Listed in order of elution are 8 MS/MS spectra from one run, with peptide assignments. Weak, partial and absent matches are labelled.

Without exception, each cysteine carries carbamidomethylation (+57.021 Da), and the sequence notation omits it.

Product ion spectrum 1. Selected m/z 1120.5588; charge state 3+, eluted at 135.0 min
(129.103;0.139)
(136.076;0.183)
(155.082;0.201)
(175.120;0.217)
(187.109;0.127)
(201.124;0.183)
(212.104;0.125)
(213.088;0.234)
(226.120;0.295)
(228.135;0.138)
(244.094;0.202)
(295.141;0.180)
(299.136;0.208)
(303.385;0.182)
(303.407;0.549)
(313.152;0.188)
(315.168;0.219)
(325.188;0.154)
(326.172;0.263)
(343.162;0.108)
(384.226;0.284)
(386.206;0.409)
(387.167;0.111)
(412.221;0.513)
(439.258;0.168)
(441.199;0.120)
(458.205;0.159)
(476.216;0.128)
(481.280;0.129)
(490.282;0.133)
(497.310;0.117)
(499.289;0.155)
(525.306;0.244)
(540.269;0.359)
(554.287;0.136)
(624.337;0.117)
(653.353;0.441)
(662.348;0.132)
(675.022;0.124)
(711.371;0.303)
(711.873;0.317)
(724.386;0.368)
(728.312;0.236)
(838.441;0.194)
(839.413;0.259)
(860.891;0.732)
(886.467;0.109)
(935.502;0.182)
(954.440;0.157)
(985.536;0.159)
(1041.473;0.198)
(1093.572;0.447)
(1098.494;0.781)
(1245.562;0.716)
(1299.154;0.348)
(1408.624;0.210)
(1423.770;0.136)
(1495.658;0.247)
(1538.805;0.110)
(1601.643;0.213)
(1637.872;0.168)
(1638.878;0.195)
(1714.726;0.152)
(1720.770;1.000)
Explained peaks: 136.076: imm(Y), 155.082: int(PG), 175.120: y(1), 187.109: a(2), 201.124: int(VT), 213.088: int(DP), 226.120: int(PGA), 228.135: int(IN), 313.152: int(PGAS), 315.168: int(GKE), 325.188: int(VPGA), 326.172: int(PDL), 386.206: int(AGKE), 439.258: int(PDLI), 441.199: int(DPDL), 476.216: int(PGASY), 490.282: y(4), 540.269: b(5), 624.337: int(PDLINA), 653.353: b(6), 711.371: b(14)-18(2+), 711.873: b(14)-18(2+)+i, 724.386: y(6), 838.441: b(8), 839.413: y(7), 860.891: y(16)(2+), 954.440: y(8), 1041.473: y(9), 1098.494: y(10), 1245.562: y(11), 1408.624: y(12), 1495.658: y(13), 1538.805: b(15), 1637.872: b(16), 1638.878: b(16)+i, 1720.770: y(16)
Hits:
* VDPDLINAGKESVTVVPGASYFGSDDSFAMIR via the M+2 peak: probable
Backbone bonds with an ion: 15 of 31
Precursor neutral mass: 3358.655 Da (M+2 peak)

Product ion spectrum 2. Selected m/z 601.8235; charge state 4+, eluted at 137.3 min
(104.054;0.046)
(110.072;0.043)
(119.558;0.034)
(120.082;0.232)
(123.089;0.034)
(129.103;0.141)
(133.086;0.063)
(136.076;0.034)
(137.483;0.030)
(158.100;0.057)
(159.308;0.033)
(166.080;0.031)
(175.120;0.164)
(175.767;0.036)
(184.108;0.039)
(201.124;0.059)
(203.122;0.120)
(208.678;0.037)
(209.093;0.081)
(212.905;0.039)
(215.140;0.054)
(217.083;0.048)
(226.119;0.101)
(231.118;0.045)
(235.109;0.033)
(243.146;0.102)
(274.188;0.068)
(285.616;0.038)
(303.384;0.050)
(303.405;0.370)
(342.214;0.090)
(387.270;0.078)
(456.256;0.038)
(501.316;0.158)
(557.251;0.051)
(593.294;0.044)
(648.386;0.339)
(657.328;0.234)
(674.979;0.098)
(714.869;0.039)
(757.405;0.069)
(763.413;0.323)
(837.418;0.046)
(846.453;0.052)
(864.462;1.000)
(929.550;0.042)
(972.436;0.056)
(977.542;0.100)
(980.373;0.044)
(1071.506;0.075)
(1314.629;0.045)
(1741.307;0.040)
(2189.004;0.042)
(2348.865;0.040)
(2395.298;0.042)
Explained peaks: 104.054: imm(M), 110.072: imm(H), 120.082: imm(F), 175.120: y(1), 215.140: int(IT), 217.083: int(TD), 226.119: b(2)-17, 235.109: int(SF), 243.146: b(2), 274.188: y(2), 342.214: b(3), 387.270: y(3), 456.256: b(4), 501.316: y(4), 593.294: b(11)(2+), 648.386: y(5), 657.328: b(12)(2+), 757.405: b(7), 763.413: y(6), 846.453: y(7)-18, 864.462: y(7), 977.542: y(8)
Hits:
* NKVNMAVHSFGQIITDFNLVR via the M+1 peak: secure
Backbone bonds with an ion: 14 of 20
Source protein: LD37516p (Dmel\CG11771, Q9VC06)
Precursor neutral mass: 2403.265 Da (M+1 peak)

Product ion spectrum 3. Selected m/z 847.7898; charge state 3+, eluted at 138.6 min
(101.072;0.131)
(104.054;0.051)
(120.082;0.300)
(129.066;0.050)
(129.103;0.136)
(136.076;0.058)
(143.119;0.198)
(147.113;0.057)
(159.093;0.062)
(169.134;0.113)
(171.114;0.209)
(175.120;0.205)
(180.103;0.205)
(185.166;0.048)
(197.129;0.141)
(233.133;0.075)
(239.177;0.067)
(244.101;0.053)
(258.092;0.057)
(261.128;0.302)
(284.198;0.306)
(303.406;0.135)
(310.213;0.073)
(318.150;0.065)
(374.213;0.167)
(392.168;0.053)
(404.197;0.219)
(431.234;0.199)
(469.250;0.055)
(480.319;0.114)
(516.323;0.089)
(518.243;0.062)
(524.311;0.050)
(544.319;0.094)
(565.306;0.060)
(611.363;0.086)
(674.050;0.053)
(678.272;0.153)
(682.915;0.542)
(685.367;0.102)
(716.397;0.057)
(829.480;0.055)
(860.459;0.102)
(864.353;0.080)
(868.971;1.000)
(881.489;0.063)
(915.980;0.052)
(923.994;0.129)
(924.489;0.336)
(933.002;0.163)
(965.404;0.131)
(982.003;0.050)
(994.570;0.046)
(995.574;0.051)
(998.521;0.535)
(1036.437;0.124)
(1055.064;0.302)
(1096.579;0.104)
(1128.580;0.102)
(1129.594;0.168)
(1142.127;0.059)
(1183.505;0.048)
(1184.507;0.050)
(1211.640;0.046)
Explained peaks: 101.072: imm(Q), 104.054: imm(M), 120.082: imm(F), 143.119: a(2), 171.114: b(2), 175.120: y(1), 233.133: int(LM[Oxidation]-28), 258.092: int(PC), 261.128: int(LM[Oxidation]), 284.198: b(3), 374.213: int(ILM[Oxidation]), 392.168: int(M[Oxidation]LM), 431.234: b(4), 480.319: b(5)-64, 516.323: a(5), 544.319: b(5), 611.363: b(6)-64, 682.915: y(11)(2+), 860.459: y(14)-17(2+), 868.971: y(14)(2+), 923.994: y(15)-18(2+), 924.489: y(15)-17(2+), 933.002: y(15)(2+), 998.521: y(16)(2+), 1055.064: y(17)(2+), 1096.579: y(18)-64(2+), 1128.580: y(18)(2+)
Hits:
* GILM[Oxidation]LMQPCDHIIEIAFPLRR via the M+2 peak: probable
Backbone bonds with an ion: 8 of 20
Source protein: Glutamate dehydrogenase, mitochondrial (Gdh, P54385)
Precursor neutral mass: 2540.348 Da (M+2 peak)

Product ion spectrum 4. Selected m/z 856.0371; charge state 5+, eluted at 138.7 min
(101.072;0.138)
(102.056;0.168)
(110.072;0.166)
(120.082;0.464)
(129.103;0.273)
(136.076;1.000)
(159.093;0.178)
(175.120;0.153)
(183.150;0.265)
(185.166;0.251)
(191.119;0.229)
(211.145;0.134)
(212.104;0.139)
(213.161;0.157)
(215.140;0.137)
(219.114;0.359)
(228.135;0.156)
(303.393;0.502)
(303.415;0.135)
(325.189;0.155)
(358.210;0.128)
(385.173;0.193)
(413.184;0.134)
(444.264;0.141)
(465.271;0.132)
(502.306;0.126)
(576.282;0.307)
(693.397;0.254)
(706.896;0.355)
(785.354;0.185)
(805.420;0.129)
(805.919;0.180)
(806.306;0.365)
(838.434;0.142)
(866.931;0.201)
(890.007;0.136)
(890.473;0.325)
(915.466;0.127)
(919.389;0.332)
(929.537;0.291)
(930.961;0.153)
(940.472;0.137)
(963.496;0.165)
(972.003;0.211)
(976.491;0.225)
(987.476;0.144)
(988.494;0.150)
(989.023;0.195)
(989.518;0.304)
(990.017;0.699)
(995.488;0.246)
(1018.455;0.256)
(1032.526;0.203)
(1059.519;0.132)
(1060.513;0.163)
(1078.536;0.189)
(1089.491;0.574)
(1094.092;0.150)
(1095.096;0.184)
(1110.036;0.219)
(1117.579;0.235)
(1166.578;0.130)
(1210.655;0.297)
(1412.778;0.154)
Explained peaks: 101.072: imm(Q), 102.056: imm(E), 110.072: imm(H), 120.082: imm(F), 129.103: y(1)-18, 136.076: imm(Y), 159.093: imm(W), 805.420: b(15)(2+), 805.919: b(15)(2+)+i, 866.931: y(14)(2+), 890.473: b(17)(2+), 915.466: y(8), 930.961: y(15)(2+), 963.496: b(18)-17(2+), 972.003: b(18)(2+), 988.494: y(25)(3+), 1059.519: y(17)(2+), 1110.036: y(18)(2+), 1166.578: y(19)(2+)
Hits:
* TAHKN[Deamidated]GTTLKEEAINLGYLTEQQFNDWVRPEQM[Oxidation]LGPK via the M+2 peak: favoured
* TAHKNGTTLKEEAIN[Deamidated]LGYLTEQQFNDWVRPEQM[Oxidation]LGPK via the M+2 peak: outside chance
Source protein: fumarate hydratase (Fum1, Q8SXM1)
Precursor neutral mass: 4275.149 Da (M+2 peak)

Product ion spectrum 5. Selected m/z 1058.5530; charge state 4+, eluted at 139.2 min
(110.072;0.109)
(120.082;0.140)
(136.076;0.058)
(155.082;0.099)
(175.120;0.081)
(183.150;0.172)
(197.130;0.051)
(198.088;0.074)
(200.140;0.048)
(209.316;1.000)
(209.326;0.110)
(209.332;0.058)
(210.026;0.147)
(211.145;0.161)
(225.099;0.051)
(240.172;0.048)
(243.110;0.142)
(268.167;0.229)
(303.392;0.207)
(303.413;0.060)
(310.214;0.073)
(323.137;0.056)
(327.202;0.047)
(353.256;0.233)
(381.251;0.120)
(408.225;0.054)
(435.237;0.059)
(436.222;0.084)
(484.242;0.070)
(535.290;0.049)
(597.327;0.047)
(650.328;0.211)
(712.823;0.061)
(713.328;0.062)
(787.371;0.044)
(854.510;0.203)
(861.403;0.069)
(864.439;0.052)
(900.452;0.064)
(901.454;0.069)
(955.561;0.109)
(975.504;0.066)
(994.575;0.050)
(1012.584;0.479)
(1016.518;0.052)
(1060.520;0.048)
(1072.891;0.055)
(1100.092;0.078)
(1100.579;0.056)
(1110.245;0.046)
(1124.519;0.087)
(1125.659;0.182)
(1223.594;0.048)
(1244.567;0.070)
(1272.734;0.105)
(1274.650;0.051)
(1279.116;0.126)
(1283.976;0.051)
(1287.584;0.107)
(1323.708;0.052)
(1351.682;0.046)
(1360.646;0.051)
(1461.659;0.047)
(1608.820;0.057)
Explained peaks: 110.072: imm(H), 120.082: imm(F), 136.076: imm(Y), 175.120: y(1), 183.150: a(2), 211.145: b(2), 240.172: a(3), 268.167: b(3), 310.214: int(IPV), 353.256: a(4), 381.251: b(4), 435.237: int(PTVH), 484.242: int(PGISE), 597.327: b(6), 650.328: y(5), 712.823: y(12)(2+), 713.328: y(12)(2+)+i, 861.403: y(15)(2+), 900.452: b(9), 901.454: b(9)+i, 1060.520: y(10)-64, 1110.245: y(30)(3+), 1124.519: y(10), 1287.584: y(11), 1360.646: y(12)-64
Hits:
* LPGISETAMIFAGVDVTREPIPVLPTVHYNM[Oxidation]GGVPTNYR via the M+3 peak: probable
Backbone bonds with an ion: 11 of 38
Source protein: Succinate dehydrogenase [ubiquinone] flavoprotein subunit, mitochondrial (SdhA, Q94523)
Precursor neutral mass: 4230.183 Da (M+3 peak)

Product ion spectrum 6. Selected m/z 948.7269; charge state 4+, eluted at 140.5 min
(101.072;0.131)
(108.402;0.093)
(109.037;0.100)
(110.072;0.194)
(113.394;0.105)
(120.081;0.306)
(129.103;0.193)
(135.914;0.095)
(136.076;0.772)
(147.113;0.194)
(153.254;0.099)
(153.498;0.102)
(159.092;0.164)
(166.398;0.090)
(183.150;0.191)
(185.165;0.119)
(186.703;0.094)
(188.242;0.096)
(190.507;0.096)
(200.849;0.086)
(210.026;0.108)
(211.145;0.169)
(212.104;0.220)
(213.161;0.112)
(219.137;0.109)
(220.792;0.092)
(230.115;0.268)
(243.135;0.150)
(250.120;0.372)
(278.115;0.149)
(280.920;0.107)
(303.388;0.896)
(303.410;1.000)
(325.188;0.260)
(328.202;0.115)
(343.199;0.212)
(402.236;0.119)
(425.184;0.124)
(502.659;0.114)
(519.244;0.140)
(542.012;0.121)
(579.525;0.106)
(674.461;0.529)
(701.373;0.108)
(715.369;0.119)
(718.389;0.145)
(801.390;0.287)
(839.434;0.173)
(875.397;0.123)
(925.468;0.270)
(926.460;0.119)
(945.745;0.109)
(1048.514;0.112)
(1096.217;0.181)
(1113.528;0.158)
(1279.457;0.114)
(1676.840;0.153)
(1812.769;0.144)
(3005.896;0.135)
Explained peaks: 101.072: a(1), 110.072: imm(H), 120.081: imm(F), 129.103: y(1)-18, 136.076: imm(Y), 147.113: y(1), 212.104: b(2)-18, 230.115: b(2), 325.188: b(3)-18, 343.199: b(3), 519.244: y(5), 715.369: y(7), 875.397: y(8), 1048.514: b(17)-18(2+), 1676.840: y(15)
Hits:
* QTLYPIEDDFIHDYLHLPNLLHVQCPVGGEEK via the M+2 peak: uncertain
Precursor neutral mass: 3790.878 Da (M+2 peak)

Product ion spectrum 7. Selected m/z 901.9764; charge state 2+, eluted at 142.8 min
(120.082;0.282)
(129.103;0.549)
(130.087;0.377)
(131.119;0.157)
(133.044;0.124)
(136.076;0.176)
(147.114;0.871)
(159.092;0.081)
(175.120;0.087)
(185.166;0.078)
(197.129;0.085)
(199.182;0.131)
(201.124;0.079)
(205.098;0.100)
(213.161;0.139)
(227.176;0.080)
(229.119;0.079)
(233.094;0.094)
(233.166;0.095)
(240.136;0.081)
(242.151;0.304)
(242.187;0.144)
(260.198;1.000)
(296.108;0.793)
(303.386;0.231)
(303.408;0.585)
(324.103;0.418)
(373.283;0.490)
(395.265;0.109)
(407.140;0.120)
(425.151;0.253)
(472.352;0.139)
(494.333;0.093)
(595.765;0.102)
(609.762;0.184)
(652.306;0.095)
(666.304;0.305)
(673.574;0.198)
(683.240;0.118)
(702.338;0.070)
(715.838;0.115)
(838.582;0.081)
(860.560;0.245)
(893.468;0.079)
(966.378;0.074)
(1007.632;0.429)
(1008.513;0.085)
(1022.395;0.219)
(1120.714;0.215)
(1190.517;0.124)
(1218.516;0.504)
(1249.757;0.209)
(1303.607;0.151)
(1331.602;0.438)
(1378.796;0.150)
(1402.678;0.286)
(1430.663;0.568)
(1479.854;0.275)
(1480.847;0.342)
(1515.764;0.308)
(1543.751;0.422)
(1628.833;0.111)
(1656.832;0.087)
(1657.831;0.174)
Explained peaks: nothing assigned
Hits: no confident match
Precursor neutral mass: 1801.938 Da

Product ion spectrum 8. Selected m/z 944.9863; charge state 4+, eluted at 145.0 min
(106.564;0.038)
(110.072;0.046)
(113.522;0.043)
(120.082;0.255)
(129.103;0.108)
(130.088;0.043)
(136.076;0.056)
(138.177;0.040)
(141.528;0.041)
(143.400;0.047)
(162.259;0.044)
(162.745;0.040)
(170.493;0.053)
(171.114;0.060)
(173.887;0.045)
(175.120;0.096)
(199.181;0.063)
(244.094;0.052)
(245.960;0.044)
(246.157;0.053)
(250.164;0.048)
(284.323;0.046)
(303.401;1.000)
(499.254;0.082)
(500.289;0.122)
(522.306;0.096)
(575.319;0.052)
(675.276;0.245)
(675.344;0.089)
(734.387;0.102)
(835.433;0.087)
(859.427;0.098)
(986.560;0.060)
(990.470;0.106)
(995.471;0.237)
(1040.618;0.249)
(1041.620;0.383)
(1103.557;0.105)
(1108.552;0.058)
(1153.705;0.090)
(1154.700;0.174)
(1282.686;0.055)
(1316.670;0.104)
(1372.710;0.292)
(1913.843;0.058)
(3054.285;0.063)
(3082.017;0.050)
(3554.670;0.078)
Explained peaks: 120.082: imm(F), 136.076: imm(Y), 175.120: y(1), 199.181: a(2), 522.306: y(4), 734.387: y(6), 835.433: y(7), 995.471: y(8), 1108.552: y(9)
Hits:
* LLANIADTSKDGLISFSEFQAFEGLLCTPDALYR via the M+1 peak: uncertain
Precursor neutral mass: 3775.916 Da (M+1 peak)

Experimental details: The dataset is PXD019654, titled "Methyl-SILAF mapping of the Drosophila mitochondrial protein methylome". The sample originates from Drosophila melanogaster. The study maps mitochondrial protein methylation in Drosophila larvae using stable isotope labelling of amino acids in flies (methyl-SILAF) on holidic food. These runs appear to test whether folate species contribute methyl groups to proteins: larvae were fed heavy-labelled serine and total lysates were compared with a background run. The peptides come from proteins digested with trypsin. These are HCD spectra.